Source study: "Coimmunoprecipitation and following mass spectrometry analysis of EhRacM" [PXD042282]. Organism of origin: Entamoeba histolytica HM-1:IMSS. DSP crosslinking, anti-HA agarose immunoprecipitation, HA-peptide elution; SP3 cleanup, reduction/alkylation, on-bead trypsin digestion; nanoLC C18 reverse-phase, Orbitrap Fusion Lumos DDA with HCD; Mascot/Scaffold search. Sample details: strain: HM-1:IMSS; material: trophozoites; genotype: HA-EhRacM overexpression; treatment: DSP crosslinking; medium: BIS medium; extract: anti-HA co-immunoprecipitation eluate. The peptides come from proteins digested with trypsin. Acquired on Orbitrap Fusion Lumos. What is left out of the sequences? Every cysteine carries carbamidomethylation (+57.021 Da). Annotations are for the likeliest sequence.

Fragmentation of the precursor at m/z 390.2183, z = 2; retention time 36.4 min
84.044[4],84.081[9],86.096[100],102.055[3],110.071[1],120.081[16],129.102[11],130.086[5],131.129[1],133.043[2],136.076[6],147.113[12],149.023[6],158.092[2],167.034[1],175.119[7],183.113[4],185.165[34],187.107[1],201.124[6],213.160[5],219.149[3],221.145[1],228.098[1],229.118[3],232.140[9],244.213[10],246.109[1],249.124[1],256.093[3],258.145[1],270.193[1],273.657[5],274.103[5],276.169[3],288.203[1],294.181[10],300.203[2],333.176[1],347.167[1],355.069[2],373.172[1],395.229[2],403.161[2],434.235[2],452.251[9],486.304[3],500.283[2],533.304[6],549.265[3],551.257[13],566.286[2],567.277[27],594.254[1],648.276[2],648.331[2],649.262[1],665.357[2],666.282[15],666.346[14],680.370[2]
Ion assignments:
m/z 147.11: y1
m/z 294.18: y2
m/z 395.23: y3
m/z 452.25: y4
m/z 567.28: y5
m/z 666.35: y6
m/z 213.16: b2
m/z 129.10: y1-H2O
m/z 130.09: y1-NH3
m/z 276.17: y2-H2O
m/z 549.27: y5-H2O
m/z 648.33: y6-H2O
m/z 185.17: a2
m/z 249.12: internal TF
m/z 256.09: internal DGT-H2O
m/z 274.10: internal DGT
m/z 373.17: internal VDGT
m/z 84.08: imm K-NH3
m/z 86.10: imm L/I
m/z 120.08: imm F
Likeliest peptide: LVDGTFK 99%
Mods: none
Mass error: -0.6 ppm
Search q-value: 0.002
Protein match: Rab family GTPase (EHI_117960, A0A8U0WP66)
Residues: 25-31
Protein's organism: Entamoeba histolytica
Stretches of unproven order: none